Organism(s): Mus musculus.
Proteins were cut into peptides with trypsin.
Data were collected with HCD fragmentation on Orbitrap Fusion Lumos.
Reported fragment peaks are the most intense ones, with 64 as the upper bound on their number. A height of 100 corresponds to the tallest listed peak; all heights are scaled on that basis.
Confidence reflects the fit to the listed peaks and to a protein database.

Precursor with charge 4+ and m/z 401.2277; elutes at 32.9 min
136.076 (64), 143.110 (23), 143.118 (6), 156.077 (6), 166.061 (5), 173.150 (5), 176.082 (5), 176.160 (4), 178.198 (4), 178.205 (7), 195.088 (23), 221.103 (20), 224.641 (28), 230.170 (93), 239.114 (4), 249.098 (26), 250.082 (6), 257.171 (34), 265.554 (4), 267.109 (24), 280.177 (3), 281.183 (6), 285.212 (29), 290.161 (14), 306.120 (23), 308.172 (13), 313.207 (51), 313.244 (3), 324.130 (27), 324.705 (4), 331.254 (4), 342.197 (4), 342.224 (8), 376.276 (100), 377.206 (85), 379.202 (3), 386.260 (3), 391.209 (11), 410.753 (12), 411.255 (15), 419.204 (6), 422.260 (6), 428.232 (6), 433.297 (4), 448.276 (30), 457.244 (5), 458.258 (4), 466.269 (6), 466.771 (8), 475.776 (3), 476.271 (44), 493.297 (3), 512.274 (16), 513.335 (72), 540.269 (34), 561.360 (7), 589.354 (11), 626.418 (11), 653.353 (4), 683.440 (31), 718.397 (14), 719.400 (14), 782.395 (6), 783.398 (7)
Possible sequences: {"[TMT6plex]-M[Oxidation]YIEHGIHK[TMT6plex]": "secure, 99%"}
PTMs: a TMT 6/10/11-plex tag on the N-terminus, oxidation on M1 and a TMT 6/10/11-plex tag on K9
Formula: C67[13C]8H118N16[15N]2O18S
Error: +1.0 ppm
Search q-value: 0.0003
Protein match: Interleukin-1 receptor accessory protein (Il1rap, Q61730)
Protein positions: 149-157
Protein's organism: Mus musculus
Neutral mass: 1600.882 Da
What each peak is: 376.276 -> y1; 230.170 -> tag ion; 377.206 -> b1; 513.335 -> y2; 136.076 -> Y immonium; 476.271 -> b2-CH4SO; 540.269 -> b2; 257.171 -> y2 2+; 683.440 -> y4; 324.130 -> internal EHG; 249.098 -> internal EH-H2O; 267.109 -> internal EH; 195.088 -> internal HG; 306.120 -> internal EHG-H2O; 512.274 -> a2; 718.397 -> b4-CH4SO; 308.172 -> internal HGI; 410.753 -> y5 2+; 589.354 -> b3-CH4SO; 626.418 -> y3; 342.224 -> y4 2+; 782.395 -> b4; 466.269 -> y6-H2O 2+; 653.353 -> b3; 239.114 -> internal EH-CO